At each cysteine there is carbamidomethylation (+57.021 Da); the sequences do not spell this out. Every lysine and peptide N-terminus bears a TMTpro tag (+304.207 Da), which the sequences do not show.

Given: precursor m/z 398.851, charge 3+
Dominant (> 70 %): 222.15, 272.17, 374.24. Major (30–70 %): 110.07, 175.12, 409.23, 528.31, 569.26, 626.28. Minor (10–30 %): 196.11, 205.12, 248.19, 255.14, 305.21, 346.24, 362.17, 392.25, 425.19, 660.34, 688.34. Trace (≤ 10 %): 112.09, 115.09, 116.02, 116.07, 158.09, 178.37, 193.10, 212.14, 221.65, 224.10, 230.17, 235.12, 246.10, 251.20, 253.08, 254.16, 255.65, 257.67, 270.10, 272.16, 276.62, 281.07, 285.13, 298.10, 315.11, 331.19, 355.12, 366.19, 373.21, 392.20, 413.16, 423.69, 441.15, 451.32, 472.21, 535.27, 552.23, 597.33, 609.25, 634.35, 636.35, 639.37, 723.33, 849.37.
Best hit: S(+79.97)PGCHPR, probability 99%
Modifications: phosphorylation on S1; Matched intensity: 58%; Neutral mass: 1193.531 Da
Matched peaks: 110.07 -> imm H, 112.09 -> imm R-17, 158.09 -> y1-17, 175.12 -> y1, 205.12 -> y3(2+), 235.12 -> int. HP, 254.16 -> y2-18, 255.14 -> y2-17, 270.10 -> int. CH-28, 272.17 -> y2, 276.62 -> y4-17(2+), 285.13 -> y4(2+), 298.10 -> int. CH, 305.21 -> intact tag, 315.11 -> int. PGC, 355.12 -> int. GCH, 362.17 -> y6(2+), 366.19 -> prec-98(3+), 392.20 -> y3-17, 409.23 -> y3, 472.21 -> b1, 528.31 -> b3-98, 552.23 -> y4-17, 569.26 -> b2, 609.25 -> y5-17, 626.28 -> b3, 688.34 -> b4-98, 723.33 -> y6

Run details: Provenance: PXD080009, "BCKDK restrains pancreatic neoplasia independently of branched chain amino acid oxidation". The sample analysed here came from Mus musculus. Conditions of this sample: material: pancreas tissue; extract: phosphopeptide enrichment (Fe-NTA). Digest: trypsin. The spectra come from Orbitrap Fusion Lumos, and fragmentation was by HCD.